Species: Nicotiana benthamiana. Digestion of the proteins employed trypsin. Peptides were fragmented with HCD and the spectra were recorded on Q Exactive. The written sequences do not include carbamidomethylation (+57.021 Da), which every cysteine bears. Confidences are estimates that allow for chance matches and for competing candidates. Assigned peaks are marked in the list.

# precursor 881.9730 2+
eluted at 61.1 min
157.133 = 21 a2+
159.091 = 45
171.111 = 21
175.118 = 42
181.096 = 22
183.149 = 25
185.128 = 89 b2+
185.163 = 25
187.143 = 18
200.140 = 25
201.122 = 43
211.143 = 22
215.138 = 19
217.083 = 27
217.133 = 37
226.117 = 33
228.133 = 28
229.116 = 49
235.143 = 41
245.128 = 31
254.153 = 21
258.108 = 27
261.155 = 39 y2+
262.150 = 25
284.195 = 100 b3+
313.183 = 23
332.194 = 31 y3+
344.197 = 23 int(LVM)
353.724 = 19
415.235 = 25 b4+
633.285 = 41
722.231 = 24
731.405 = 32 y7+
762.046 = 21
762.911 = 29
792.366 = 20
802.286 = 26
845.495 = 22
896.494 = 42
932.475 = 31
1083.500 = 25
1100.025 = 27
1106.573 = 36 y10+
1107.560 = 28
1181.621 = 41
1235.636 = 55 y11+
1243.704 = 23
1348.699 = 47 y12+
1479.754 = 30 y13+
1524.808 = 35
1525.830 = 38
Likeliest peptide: ALVMLEDFLSQALANK (99%)
Mods: none
Chemical formula: C79H131N19O24S
Error: -1.2 ppm
Cleavages seen: 8 of 15
Observed mass: 1761.931 Da
Order not shown by the fragments: A1-L2, D7-L9, S10-L13, N15-K16